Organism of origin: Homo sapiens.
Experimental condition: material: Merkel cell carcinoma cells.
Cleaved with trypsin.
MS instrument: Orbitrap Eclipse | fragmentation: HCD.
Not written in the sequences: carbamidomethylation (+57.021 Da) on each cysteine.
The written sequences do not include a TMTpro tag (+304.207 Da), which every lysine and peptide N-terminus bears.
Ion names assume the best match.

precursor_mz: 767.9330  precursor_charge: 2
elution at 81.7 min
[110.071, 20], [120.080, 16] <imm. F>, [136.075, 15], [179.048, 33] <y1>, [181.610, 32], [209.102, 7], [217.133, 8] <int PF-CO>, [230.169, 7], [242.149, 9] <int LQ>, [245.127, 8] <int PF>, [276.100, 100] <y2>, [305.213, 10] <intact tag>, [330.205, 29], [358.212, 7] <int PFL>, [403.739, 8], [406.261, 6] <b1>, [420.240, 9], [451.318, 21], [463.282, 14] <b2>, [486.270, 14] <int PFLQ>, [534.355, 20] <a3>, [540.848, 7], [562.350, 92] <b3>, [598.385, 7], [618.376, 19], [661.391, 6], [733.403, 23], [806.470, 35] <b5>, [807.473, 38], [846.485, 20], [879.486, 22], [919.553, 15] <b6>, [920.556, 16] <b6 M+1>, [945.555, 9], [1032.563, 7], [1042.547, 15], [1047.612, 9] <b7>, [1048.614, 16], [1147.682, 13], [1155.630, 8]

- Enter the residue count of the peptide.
  Its length is 11 residues.

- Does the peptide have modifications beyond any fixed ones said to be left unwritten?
  No, nothing to report.

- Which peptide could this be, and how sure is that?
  {"TGVPFLQVIPC": "firm"}

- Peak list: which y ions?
  y1 and y2.